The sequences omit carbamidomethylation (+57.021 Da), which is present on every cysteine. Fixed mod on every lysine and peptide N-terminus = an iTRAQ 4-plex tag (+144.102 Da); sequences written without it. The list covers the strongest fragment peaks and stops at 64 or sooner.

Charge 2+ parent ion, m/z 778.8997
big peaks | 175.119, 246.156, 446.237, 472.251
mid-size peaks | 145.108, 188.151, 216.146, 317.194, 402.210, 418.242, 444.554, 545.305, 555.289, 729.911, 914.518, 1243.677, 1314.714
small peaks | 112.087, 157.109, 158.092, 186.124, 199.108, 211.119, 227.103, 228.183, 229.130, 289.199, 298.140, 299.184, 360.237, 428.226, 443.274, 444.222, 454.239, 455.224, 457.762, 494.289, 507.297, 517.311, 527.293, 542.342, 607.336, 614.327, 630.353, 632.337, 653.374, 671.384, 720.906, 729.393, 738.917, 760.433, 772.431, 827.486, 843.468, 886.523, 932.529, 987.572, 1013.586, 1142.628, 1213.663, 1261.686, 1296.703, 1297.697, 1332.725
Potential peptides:
1. ATEVSKT(ph)PEAR | 99%
Formula: C57[13C]6H110N17[15N]2O24P
Calculated mass: 1555.7851 Da
Intensity explained: 79%
Cleavages seen: 8 of 10
From protein: Melanoma-associated antigen D2 (MAGED2, Q9UNF1)
Location: 66-76
Taxon: Homo sapiens
Stretches of unproven order: K6-T7, P8-E9
Matched peaks: y1+ = 175.119; y2+ = 246.156; y4+ = 472.251; b1+ = 216.146; b2+ = 317.194; b3+ = 446.237; b4+ = 545.305; b5+ = 632.337; y1-H2O+ = 157.109; y1-NH3+ = 158.092; y2-NH3+ = 229.130; y4-H2O+ = 454.239; y4-NH3+ = 455.224; y5-H3PO4+ = 555.289; y6-H3PO4+ = 827.486; y7-H3PO4+ = 914.518; y7-H3PO4++ = 457.762; y8-H3PO4+ = 1013.586; y8-H3PO4++ = 507.297; y9-H3PO4+ = 1142.628; y10-H3PO4+ = 1243.677; b2-H2O+ = 299.184; b3-H2O+ = 428.226; b4-H2O+ = 527.293; b5-H2O+ = 614.327; b6-H2O+ = 886.523; b7-H3PO4+ = 987.572; b7-H3PO4++ = 494.289; b9-H3PO4+ = 1213.663; b9-H3PO4++ = 607.336; a1+ = 188.151; a2+ = 289.199; a3+ = 418.242; a4+ = 517.311; precursor-H3PO4++ = 729.911; internal-PE-CO = 199.108; internal-PE = 227.103; internal-PEA = 298.140; internal-SK = 360.237; immonium R-NH3 = 112.087; intact tag = 145.108

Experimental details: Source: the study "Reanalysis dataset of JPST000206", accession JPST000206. Sample species: Homo sapiens. IMAC phosphopeptide enrichment, iTRAQ labelling (metastatic 116/117, parent 114/115), SCX fractionation, reversed-phase LC-MS/MS on LTQ Orbitrap Velos with HCD or CID fragmentation. Sample details: strain: HCT116; material: cells; extract: IMAC phosphopeptide enrichment; itraq mix: metastatic clone (116, 117) and non-metastatic parent clone (114, 115). Digestion enzyme: trypsin. Instrument: LTQ Orbitrap Velos.